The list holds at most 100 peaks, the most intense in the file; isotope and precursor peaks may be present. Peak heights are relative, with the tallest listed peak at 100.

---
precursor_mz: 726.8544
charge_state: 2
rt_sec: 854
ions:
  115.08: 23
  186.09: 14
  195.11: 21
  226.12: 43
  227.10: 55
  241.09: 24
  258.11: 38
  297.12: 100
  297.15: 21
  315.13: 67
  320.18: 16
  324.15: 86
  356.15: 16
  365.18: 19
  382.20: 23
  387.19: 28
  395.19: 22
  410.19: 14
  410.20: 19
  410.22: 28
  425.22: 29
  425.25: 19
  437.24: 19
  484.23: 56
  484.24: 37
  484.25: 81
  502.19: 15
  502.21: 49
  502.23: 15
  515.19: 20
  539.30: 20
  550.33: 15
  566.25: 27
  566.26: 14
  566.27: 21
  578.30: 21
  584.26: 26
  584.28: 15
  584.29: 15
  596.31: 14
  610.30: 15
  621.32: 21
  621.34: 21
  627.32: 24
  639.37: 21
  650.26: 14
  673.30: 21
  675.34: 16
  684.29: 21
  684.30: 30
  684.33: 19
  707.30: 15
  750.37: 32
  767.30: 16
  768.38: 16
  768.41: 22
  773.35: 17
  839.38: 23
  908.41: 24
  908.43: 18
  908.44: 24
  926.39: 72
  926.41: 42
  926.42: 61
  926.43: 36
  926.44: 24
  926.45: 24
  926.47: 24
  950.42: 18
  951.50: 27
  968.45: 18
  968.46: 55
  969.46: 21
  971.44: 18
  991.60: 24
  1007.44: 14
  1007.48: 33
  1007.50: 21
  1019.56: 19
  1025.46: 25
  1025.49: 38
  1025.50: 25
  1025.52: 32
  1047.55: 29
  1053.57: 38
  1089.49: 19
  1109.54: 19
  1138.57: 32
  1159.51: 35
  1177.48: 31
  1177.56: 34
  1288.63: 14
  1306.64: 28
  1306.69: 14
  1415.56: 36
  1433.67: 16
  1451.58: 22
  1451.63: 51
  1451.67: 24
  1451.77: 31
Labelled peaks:
y4	502.21
y7 +IHS	839.38
y8 +S	926.42
y9 +V	1025.49
y10 +L	1138.57
b3 +EGQ	315.13
b9	951.50
b11 +PE	1177.56
b12 +E	1306.64
y2-18	258.11
y8-18	908.41
y9-18	1007.48
b3-18	297.12
b4-18	410.20
b6-18	596.31
b12-18	1288.63
internal-PEE	356.15
internal-VSIH	437.24
Assignment: EGQLVSIHSPEEQ
How sure: 0.99
Other possibilities: -
Observed mass: 1451.694 Da; Residues the ladder does not order: E1-Q3, I7-S9, P10-E11

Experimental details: The sample was obtained from Homo sapiens. The sample: run type: fraction series; strain: IHW09093; material: HLA-homozygous B lymphoblastoid cells; medium: RPMI with 15% fetal bovine serum and sodium pyruvate; extract: HLA-DQ-bound peptides (SPVL3 antibody affinity eluate); fraction: RP-HPLC fraction 18. Protease digestion: not performed. Source instrument: TripleTOF 5600.